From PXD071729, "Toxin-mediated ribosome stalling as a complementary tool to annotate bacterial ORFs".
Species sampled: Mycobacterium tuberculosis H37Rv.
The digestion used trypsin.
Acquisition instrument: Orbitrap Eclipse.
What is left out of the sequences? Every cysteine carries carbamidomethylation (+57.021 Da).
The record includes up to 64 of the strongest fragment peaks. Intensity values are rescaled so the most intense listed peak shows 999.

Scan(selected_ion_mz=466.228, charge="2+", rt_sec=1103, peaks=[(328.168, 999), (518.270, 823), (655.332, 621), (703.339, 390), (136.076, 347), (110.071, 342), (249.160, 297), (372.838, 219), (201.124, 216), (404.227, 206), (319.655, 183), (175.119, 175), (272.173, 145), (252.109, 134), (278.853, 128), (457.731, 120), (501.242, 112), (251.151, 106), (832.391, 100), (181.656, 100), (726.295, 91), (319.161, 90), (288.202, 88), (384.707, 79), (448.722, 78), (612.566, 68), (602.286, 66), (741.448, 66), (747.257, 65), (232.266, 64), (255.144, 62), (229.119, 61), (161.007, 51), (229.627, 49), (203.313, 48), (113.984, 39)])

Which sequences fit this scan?
VETNSEPR, probability 99%

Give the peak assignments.
m/z 175.119: y1
m/z 201.124: a2
m/z 229.119: b2
m/z 255.144: y2-NH3
m/z 272.173: y2
m/z 602.286: y5
m/z 703.339: y6

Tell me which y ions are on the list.
y1, y2, y5 and y6.